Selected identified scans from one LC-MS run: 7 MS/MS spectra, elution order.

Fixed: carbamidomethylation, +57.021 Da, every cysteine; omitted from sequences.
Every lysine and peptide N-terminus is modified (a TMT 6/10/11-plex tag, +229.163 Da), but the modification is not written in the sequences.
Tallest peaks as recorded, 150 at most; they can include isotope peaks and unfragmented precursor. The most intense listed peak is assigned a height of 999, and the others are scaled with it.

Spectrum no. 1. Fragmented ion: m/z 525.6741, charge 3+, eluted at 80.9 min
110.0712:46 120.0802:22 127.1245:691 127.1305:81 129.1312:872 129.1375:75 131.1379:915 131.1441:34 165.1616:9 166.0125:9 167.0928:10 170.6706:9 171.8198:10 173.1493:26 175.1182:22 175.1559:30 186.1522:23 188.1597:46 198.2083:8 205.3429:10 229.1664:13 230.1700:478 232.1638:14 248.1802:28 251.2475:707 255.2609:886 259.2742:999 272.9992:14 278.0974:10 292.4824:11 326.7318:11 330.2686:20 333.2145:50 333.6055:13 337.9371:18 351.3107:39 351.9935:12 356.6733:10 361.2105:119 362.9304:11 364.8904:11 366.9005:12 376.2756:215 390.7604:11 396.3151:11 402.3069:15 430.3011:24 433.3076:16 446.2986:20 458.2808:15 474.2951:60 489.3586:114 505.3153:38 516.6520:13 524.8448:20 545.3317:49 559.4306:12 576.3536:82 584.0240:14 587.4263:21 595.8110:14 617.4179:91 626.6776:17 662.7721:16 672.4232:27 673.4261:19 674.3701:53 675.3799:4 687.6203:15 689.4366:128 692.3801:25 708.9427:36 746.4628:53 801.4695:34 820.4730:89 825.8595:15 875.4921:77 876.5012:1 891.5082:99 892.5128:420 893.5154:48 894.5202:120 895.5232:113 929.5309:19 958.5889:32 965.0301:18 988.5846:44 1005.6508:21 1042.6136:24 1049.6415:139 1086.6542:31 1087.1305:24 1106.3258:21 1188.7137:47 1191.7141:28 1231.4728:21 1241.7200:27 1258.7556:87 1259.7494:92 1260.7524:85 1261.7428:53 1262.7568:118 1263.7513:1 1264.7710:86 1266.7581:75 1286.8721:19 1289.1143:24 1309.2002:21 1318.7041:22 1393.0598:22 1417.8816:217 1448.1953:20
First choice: KLEEQLK (0.85)
Calculated monoisotopic mass: 1574.0012 Da
Share of listed intensity explained: 38%
Fragment ions:
reporter	127.1245
reporter	127.1305
reporter	129.1312
reporter	129.1375
reporter	131.1379
reporter	131.1441
tag ion	230.1700
y1	376.2756
y2	489.3586
a1	559.4306
b1	587.4263
y3	617.4179
y4	746.4628
y5	875.4921
y5 iso1	876.5012
b4	958.5889
y6	988.5846
b5	1086.6542

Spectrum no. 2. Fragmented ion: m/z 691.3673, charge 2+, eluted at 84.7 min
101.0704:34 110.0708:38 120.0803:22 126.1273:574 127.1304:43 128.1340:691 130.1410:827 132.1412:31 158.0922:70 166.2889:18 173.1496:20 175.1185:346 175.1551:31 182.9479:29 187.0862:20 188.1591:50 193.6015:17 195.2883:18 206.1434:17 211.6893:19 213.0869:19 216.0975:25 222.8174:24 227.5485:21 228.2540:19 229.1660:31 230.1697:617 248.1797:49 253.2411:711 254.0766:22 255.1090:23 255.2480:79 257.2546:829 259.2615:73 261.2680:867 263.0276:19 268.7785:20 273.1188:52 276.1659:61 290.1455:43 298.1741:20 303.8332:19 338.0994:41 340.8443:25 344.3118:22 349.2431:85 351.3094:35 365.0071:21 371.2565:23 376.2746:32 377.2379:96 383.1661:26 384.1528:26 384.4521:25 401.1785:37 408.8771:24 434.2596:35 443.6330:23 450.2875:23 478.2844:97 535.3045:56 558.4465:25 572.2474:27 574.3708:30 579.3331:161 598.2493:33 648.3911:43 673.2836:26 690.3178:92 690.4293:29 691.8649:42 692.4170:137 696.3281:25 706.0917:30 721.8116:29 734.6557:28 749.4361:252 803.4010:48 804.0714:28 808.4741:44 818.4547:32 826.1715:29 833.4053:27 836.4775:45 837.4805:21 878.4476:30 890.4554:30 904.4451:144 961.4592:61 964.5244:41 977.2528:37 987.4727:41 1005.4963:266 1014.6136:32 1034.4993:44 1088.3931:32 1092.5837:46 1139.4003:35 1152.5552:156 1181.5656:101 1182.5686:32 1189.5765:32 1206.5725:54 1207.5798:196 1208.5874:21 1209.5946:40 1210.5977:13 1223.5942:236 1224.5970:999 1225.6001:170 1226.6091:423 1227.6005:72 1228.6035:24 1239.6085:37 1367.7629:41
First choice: FTTLGSQQDR (0.99)
Calculated monoisotopic mass: 1380.7200 Da
Share of listed intensity explained: 40%
Fragment ions:
immonium Q	101.0704
immonium F	120.0803
reporter	126.1273
reporter	127.1304
reporter	128.1340
reporter	130.1410
y1-NH3	158.0922
y1	175.1185
tag ion	230.1697
y2-NH3	273.1188
y2	290.1455
a1	349.2431
b1	377.2379
y3-NH3	401.1785
a2	450.2875
b2	478.2844
b3	579.3331
y6-NH3	673.2836
b5	749.4361
y7	803.4010
a6	808.4741
b6-H2O	818.4547
b6	836.4775
b6 iso1	837.4805
y8	904.4451
b7	964.5244
y9-H2O	987.4727
y9	1005.4963
b8	1092.5837

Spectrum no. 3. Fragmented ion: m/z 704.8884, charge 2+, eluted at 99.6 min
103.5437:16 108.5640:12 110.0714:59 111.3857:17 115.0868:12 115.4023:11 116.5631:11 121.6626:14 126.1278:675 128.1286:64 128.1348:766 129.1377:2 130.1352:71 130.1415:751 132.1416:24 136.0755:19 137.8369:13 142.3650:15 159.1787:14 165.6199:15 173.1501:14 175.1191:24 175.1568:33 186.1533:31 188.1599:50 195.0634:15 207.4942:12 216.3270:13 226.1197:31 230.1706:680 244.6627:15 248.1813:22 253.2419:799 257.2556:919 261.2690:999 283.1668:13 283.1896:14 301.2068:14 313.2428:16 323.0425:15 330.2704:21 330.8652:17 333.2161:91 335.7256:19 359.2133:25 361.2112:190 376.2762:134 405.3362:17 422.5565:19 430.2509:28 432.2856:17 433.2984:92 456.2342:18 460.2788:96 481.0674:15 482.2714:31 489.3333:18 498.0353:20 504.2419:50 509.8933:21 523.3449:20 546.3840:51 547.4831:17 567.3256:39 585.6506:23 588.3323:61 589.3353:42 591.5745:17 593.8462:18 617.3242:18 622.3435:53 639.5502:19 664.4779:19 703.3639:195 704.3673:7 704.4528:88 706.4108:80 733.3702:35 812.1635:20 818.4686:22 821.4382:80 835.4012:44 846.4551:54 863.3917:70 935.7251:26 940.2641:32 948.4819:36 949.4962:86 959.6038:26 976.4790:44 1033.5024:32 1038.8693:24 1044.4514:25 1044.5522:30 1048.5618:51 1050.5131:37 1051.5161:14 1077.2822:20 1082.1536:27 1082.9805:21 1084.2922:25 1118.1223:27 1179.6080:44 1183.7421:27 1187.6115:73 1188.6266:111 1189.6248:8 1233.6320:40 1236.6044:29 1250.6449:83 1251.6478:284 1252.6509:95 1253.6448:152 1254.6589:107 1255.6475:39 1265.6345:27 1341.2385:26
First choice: MVQDCIGK (0.90) or MVQDCLGK (0.05)
Calculated monoisotopic mass: 1407.7620 Da
Share of listed intensity explained: 42%
Fragment ions, taking the likeliest candidate:
reporter	126.1278
reporter	128.1286
reporter	128.1348
reporter	129.1377
reporter	130.1352
reporter	130.1415
tag ion	230.1706
a1	333.2161
b1	361.2112
y1	376.2762
a2	432.2856
y2	433.2984
b2	460.2788
y3	546.3840
b3	588.3323
b3 iso1	589.3353
y5	821.4382
a5	835.4012
b5	863.3917
a6	948.4819
y6	949.4962
b6	976.4790
b7	1033.5024
y7	1048.5618

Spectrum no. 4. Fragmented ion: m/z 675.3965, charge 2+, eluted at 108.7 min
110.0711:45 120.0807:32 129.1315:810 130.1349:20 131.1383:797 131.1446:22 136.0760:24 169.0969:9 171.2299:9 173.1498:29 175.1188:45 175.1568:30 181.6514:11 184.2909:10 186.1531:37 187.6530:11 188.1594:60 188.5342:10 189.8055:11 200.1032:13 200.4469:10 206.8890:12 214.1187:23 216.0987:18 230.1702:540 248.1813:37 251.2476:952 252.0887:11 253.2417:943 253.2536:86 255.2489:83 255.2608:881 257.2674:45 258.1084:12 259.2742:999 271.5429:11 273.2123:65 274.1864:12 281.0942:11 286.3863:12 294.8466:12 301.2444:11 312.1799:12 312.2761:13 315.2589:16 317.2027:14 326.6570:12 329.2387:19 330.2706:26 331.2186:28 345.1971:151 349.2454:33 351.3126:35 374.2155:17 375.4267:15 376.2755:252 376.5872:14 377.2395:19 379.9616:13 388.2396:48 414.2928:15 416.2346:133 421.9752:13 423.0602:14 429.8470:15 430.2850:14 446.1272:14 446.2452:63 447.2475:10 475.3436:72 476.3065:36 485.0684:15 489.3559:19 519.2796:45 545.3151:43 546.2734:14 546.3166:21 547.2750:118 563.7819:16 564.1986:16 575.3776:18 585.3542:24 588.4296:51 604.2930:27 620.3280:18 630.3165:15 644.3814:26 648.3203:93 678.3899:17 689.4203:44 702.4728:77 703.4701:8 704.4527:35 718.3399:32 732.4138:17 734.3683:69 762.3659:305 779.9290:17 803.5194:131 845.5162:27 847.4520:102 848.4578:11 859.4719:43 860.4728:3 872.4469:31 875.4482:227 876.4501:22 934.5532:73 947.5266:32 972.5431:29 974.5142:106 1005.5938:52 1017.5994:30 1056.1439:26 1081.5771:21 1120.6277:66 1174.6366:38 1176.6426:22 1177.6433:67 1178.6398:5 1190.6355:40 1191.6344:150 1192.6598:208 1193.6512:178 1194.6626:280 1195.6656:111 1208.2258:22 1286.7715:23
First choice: DAMTNLVK (0.99)
Calculated monoisotopic mass: 1348.7790 Da
Share of listed intensity explained: 39%
Fragment ions:
reporter	129.1315
reporter	130.1349
reporter	131.1383
reporter	131.1446
tag ion	230.1702
a1	317.2027
b1	345.1971
y1	376.2755
a2	388.2396
b2	416.2346
y2	475.3436
a3	519.2796
b3	547.2750
y3	588.4296
a4	620.3280
b4-H2O	630.3165
b4	648.3203
y4	702.4728
y4 iso1	703.4701
a5	734.3683
b5	762.3659
y5	803.5194
a6	847.4520
a6 iso1	848.4578
b6	875.4482
b6 iso1	876.4501
y6	934.5532
b7	974.5142
y7	1005.5938
Probably mixed in: TDVVSQLK, charge 2, m/z 674.42; its peaks: b2 446.2452, y2 489.3559, b3 545.3151, b4 644.3814, y4 704.4527, b6 859.4719

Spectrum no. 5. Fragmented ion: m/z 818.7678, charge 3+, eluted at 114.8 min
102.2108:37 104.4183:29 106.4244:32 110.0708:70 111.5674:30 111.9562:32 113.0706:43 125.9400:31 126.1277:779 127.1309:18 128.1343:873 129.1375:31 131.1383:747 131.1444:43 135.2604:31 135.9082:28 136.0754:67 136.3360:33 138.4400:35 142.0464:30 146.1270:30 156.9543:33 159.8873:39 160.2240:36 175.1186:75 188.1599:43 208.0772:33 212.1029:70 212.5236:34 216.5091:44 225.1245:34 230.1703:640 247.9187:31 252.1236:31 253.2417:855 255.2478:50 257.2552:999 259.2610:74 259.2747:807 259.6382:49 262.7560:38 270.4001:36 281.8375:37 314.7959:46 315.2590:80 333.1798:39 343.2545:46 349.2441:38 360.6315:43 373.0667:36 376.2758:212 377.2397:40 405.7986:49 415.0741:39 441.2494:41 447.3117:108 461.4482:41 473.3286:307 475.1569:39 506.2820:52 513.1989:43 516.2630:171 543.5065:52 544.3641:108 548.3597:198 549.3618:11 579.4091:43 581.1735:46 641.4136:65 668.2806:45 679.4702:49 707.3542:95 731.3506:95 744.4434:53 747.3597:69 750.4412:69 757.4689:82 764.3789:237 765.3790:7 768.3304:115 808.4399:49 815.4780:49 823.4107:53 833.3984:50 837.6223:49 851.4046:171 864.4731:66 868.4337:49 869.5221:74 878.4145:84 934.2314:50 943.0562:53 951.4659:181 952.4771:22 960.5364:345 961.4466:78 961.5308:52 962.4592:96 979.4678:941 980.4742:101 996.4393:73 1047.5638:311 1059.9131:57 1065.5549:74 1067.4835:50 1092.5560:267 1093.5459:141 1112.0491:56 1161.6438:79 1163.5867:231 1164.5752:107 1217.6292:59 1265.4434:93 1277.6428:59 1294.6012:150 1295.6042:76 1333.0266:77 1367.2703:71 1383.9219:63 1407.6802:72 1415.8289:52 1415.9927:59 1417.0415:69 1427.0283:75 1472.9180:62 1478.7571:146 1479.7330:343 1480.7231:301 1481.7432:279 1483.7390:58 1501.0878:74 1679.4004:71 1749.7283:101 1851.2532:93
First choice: FENSGSQITTISPNSNTAK (0.99)
Calculated monoisotopic mass: 2453.2804 Da
Share of listed intensity explained: 39%
Fragment ions:
reporter	126.1277
reporter	127.1309
reporter	128.1343
reporter	129.1375
reporter	131.1383
reporter	131.1444
tag ion	230.1703
a1	349.2441
y1	376.2758
b1	377.2397
y2	447.3117
b2	506.2820
y3	548.3597
y3 iso1	549.3618
b4	707.3542
b5-NH3	747.3597
b5	764.3789
b5 iso1	765.3790
a6	823.4107
b6-H2O	833.3984
b6	851.4046
y7	960.5364
b7-H2O	961.4466
b7	979.4678
b7 iso1	980.4742
y8	1047.5638
b8	1092.5560

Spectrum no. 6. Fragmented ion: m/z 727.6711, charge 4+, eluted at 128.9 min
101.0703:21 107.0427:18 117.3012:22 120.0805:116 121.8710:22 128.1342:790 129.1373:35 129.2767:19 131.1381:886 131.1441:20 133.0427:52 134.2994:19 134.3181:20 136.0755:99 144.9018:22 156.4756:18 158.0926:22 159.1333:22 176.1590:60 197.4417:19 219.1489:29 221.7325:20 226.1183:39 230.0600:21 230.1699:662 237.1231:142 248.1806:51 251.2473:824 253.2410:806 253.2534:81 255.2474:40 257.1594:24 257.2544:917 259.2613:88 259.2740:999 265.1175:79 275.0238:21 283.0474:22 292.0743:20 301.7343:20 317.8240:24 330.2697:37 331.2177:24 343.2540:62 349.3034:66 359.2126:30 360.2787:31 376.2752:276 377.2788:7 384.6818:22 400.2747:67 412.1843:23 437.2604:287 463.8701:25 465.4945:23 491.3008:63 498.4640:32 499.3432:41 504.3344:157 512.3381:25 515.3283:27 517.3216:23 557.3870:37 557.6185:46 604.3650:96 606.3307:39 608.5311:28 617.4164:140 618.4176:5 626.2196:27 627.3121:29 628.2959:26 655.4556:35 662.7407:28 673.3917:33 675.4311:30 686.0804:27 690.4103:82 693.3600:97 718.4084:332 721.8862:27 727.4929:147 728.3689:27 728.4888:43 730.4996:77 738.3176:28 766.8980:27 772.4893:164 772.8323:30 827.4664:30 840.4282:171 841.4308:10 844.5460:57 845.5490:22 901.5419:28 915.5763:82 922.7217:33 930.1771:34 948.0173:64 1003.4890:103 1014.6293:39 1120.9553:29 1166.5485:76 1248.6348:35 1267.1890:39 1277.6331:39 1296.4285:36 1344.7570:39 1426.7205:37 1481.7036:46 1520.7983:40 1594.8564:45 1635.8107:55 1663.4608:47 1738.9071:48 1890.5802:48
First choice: EKNAIFEDDDKANLLQK (0.90)
Calculated monoisotopic mass: 2906.6525 Da
Share of listed intensity explained: 31%
Fragment ions:
immonium Q	101.0703
immonium F	120.0805
reporter	128.1342
reporter	129.1373
reporter	131.1381
reporter	131.1441
tag ion	230.1699
a1	331.2177
b1	359.2126
y1	376.2752
y1 iso1	377.2788
y2	504.3344
y3	617.4164
y3 iso1	618.4176
y4	730.4996
y5	844.5460
y5 iso1	845.5490
b4	901.5419
y6	915.5763
b5	1014.6293
b9	1520.7983
b10	1635.8107
Probably mixed in: LFNNHCYYFSDDK, charge 3, m/z 727.69; its peaks: y2 491.3008, b3 604.3650, y3 606.3307, y4 693.3600, b4 718.4084, y5 840.4282, y6 1003.4890, y7 1166.5485

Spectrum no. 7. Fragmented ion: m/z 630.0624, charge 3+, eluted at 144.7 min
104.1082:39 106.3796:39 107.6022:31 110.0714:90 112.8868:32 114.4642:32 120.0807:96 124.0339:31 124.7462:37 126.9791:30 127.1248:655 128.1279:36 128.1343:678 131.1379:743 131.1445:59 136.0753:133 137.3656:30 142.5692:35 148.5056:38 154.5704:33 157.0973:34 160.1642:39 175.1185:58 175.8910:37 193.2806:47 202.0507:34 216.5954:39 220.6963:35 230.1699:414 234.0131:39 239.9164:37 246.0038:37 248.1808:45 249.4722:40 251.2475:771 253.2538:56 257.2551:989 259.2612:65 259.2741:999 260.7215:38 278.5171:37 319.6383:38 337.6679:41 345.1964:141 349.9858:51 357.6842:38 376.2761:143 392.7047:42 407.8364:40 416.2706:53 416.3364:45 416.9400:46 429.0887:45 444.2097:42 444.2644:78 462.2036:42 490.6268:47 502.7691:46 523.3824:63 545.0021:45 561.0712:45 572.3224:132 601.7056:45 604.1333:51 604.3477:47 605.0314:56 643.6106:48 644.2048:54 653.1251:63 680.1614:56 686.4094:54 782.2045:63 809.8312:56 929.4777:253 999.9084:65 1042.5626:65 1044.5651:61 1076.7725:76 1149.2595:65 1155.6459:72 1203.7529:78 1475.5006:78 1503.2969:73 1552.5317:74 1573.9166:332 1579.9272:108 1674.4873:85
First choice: DVQLEDILKK (0.90)
Calculated monoisotopic mass: 1887.1649 Da
Share of listed intensity explained: 35%
Fragment ions:
reporter	127.1248
reporter	128.1279
reporter	128.1343
reporter	131.1379
reporter	131.1445
tag ion	230.1699
b1	345.1964
y1	376.2761
a2	416.2706
b2	444.2644
b3	572.3224
b6	929.4777
b7	1042.5626
b8	1155.6459

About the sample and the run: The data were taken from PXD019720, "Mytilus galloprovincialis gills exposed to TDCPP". Material from Mytilus galloprovincialis was analysed. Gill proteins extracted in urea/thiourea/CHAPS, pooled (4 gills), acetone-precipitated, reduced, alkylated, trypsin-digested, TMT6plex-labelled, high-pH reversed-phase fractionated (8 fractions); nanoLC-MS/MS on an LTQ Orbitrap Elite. Experimental condition: run type: fraction series; material: gills; mixed conditions: control, solvent control (acetone) and TDCPP 10 µg/L at 7 and 28 days; extract: high pH reversed-phase peptide fraction; fraction: fraction 5. Digestion enzyme: trypsin. The instrument in this experiment was LTQ Orbitrap Elite.